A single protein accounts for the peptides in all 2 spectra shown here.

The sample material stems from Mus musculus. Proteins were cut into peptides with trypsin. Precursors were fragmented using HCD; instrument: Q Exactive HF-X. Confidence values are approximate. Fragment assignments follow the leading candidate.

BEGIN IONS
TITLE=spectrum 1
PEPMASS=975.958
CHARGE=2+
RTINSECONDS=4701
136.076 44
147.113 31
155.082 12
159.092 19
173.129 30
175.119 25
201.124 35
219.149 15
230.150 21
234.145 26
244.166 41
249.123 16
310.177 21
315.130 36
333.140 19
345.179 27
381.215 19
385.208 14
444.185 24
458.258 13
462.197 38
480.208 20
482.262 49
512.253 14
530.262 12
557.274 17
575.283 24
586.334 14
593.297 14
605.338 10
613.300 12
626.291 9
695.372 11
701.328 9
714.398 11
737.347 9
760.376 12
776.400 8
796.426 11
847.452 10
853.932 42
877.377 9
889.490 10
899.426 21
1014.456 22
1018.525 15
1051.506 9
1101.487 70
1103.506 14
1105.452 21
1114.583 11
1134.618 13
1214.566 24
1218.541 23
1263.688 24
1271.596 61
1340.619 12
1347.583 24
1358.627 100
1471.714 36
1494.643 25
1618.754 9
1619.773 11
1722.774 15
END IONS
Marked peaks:
147.113	y1+
173.129	internal LS-CO
201.124	internal LS
234.145	y2+
249.123	internal TF
315.130	b4-H2O+
333.140	b4+
345.179	internal SGLS
381.215	y3+
462.197	b5-H2O+
480.208	b5+
482.262	y4+
575.283	b6-H2O+
593.297	b6+
695.372	y6+
737.347	b8+
796.426	y7+
899.426	y8+
1014.456	y9+
1101.487	y10+
1214.566	y11+
1271.596	y12+
1340.619	y13-H2O+
1358.627	y13+
1471.714	y14+
Proposed peptide: SSGTFLSGLSDCTNVTFSK (99%)

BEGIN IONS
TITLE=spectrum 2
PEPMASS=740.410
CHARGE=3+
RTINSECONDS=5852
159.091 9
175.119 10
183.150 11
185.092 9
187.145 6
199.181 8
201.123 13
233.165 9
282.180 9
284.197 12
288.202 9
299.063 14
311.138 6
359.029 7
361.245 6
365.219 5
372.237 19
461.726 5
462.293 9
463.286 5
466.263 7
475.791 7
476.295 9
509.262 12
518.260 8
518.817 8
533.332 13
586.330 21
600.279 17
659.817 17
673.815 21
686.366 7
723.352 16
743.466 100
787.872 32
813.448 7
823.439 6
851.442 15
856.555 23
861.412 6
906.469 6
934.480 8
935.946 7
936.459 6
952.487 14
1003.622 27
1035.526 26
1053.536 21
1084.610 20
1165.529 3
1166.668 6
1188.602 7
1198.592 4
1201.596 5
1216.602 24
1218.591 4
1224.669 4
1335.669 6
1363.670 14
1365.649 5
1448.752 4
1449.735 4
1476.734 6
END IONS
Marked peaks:
282.180	internal PLA
311.138	internal YF
361.245	y3+
372.237	y7++
462.293	y4+
533.332	y5+
686.366	b6-H2O+
743.466	y7+
851.442	b7+
856.555	y8+
934.480	b8-H2O+
952.487	b8+
1003.622	y9+
1035.526	b9-H2O+
1053.536	b9+
1188.602	a10+
1198.592	b10-H2O+
1216.602	b10+
1335.669	a11+
1363.670	b11+
Proposed peptide: ETRLGFFTTYFLPLATTLK (99%)

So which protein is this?
RRP12-like protein (Rrp12, Q6P5B0).

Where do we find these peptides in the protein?
SSGTFLSGLSDCTNVTFSK (91-109), ETRLGFFTTYFLPLATTLK (580-598).

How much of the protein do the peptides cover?
3%, that is 38 of 1295 residues.